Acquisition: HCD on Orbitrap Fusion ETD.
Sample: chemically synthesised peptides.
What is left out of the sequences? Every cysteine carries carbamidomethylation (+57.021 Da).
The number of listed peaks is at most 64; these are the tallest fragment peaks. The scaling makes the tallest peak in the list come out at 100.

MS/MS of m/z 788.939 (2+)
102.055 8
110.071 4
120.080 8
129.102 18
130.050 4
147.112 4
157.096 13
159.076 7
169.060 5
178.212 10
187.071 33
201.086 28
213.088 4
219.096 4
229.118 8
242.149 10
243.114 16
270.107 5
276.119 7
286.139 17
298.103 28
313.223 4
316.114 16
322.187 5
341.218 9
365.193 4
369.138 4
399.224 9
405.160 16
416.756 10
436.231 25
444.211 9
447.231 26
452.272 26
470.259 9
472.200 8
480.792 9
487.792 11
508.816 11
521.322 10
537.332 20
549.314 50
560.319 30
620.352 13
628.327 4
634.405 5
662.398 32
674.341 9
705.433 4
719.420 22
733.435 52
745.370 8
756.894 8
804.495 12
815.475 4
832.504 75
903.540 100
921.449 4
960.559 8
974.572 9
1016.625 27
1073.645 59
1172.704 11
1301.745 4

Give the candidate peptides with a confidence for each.
IAHNIIAVALGVEGEA
Probability: 99%
Other candidates: n/a

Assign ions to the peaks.
b9+ (903.54), b8+ (832.50), b11+ (1073.65), b7+ (733.44), b5+ (549.31), internal EG (187.07), b6+ (662.40), internal EGE-H2O (298.10), y2-H2O+ (201.09), b10+ (1016.63), b9++ (452.27), b4+ (436.23), b11++ (537.33), internal GV-CO (129.10), internal GVE (286.14), internal EGE (316.11), y4+ (405.16), internal GV (157.10), b12+ (1172.70), b10++ (508.82), a5+ (521.32), b8++ (416.76), internal AVA (242.15), internal NII (341.22), internal LGVE (399.22), y7+ (674.34), immonium E (102.06), internal VE (229.12), y8+ (745.37), y3+ (276.12), internal EG-CO (159.08), b3+ (322.19), a6+ (634.41), internal EG-H2O (169.06), b8-NH3+ (815.48), immonium H (110.07), a7+ (705.43), internal HNI (365.19), b13+ (1301.75), y2+ (219.10)